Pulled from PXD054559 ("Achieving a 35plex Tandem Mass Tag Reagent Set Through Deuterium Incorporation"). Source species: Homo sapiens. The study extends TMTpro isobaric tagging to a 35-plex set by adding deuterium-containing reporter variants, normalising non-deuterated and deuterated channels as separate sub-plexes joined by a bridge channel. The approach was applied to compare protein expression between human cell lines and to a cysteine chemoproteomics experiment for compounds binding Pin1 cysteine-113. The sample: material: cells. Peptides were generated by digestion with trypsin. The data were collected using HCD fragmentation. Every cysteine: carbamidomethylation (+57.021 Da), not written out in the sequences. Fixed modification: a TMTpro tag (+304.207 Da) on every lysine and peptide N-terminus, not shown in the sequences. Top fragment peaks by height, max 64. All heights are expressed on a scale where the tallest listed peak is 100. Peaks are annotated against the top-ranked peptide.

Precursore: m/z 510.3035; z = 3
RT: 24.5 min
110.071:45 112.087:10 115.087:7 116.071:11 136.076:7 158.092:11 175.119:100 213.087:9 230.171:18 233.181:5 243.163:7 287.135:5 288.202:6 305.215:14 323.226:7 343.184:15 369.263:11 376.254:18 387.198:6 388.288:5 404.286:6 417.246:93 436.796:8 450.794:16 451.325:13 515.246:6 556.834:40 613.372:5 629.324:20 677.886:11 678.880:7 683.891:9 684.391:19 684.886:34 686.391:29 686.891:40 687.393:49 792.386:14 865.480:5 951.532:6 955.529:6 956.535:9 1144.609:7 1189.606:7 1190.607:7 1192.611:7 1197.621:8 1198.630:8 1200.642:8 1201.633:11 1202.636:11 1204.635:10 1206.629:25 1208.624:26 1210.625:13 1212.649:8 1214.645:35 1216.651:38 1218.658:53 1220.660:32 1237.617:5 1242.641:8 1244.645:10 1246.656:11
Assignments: 175.119 y1 +R | 417.246 y3 +LE | 629.324 y5 +PD | 792.386 y6 +Y | 369.263 b1²⁺ +K | 450.794 b2²⁺ +Y | 556.834 b4²⁺ +PD | 613.372 b5²⁺ +L | 158.092 y1-NH3 | 287.135 y2-NH3 | 515.246 y4-NH3 | 112.087 imm. R-NH3 | 136.076 imm. Y | 305.215 intact tag
Best match: KYPDLER, probability 0.95
PTMs: only the fixed ones | Matched intensity: 32% | Bond coverage: 5 of 6 | Protein match: PHD finger protein 10 (PHF10, Q8WUB8) | Protein positions: 106-112 | Protein's organism: Homo sapiens | Observed mass: 1527.889 Da | Order not fixed by the main ion series: P3-D4